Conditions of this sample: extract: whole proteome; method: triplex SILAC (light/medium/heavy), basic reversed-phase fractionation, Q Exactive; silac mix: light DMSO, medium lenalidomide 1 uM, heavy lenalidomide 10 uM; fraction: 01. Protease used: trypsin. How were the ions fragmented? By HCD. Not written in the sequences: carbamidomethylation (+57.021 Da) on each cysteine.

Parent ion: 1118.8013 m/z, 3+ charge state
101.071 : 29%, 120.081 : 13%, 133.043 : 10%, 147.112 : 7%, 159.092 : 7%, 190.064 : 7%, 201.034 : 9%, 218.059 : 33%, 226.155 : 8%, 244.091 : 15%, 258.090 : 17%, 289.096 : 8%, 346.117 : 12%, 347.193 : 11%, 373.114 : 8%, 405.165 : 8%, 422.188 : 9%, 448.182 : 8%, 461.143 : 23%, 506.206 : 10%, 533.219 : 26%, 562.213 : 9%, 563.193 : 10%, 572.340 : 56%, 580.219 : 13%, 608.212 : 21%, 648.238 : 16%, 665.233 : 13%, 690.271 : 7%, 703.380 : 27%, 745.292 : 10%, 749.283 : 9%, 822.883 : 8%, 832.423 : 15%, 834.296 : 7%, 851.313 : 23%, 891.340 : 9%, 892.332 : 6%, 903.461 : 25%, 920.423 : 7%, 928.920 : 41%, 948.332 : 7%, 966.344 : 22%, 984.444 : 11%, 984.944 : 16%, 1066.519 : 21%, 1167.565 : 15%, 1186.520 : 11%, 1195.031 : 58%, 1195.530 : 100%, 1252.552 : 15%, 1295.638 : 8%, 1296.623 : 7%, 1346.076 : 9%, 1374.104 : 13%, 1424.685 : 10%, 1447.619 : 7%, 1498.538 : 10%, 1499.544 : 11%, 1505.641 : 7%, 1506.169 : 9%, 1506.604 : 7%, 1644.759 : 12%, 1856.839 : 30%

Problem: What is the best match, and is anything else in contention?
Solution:
1. GCQDFGWDPCFQPDGYEQTYAEMPKAEK | almost certain, 99%

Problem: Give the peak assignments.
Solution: 101.071 = imm Q | 120.081 = imm F | 133.043 = imm C(cam) | 147.112 = y(1) | 159.092 = imm W | 190.064 = a(2) | 218.059 = b(2) | 226.155 = int(PK) | 244.091 = int(QD) | 258.090 = int(PC) | 289.096 = int(CQ) | 346.117 = b(3) | 347.193 = y(3) | 448.182 = int(QDFG) | 461.143 = b(4) | 506.206 = int(DFGW) | 533.219 = int(PCFQ) | 562.213 = int(PDGYE) | 572.340 = y(5) | 580.219 = a(5) | 608.212 = b(5) | 665.233 = b(6) | 690.271 = int(PDGYEQ) | 703.380 = y(6) | 745.292 = int(PCFQPD) | 822.883 = y(14)++ | 832.423 = y(7) | 834.296 = b(7)-NH3 | 851.313 = b(7) | 903.461 = y(8) | 928.920 = y(16)++ | 948.332 = b(8)-H2O | 966.344 = b(8) | 984.444 = y(17)-NH3++ | 984.944 = y(17)-NH3++ isotope | 1066.519 = y(9) | 1167.565 = y(10) | 1186.520 = y(20)-NH3++ | 1195.031 = y(20)++ | 1195.530 = y(20)++ isotope | 1252.552 = y(21)++ | 1295.638 = y(11) | 1374.104 = y(23)++ | 1424.685 = y(12) | 1447.619 = y(24)++ | 1498.538 = b(12) | 1499.544 = b(12) isotope | 1644.759 = y(14) | 1856.839 = y(16)